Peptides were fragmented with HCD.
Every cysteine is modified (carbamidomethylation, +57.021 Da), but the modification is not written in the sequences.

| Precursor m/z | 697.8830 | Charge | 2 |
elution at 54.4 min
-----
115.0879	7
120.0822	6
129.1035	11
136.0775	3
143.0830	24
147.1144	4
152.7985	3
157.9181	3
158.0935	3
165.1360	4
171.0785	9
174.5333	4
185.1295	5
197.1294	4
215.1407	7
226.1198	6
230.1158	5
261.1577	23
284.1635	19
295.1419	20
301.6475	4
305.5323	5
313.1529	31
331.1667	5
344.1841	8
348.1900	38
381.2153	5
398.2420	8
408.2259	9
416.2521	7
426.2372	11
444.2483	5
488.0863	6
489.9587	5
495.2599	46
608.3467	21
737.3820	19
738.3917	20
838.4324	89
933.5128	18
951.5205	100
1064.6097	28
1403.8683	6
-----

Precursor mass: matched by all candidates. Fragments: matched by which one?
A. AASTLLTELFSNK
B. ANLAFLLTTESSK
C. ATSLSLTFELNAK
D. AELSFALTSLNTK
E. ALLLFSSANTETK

Choice A, AASTLLTELFSNK. Matching the b and y ions to the spectrum gives 13 for A, 1 for B, 1 for C, 1 for D and 2 for E.

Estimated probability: 99%
Assignments:
a2 115.0879
immonium F 120.0822
y1-H2O 129.1035
b2 143.0830
y1 147.1144
internal-TL-H2O 197.1294
internal-TL 215.1407
b3 230.1158
y2 261.1577
b4-H2O 313.1529
b4 331.1667
internal-LTE 344.1841
y3 348.1900
a5 416.2521
b5-H2O 426.2372
b5 444.2483
y4 495.2599
y5 608.3467
y6 737.3820
y7 838.4324
y8-H2O 933.5128
y8 951.5205
y9 1064.6097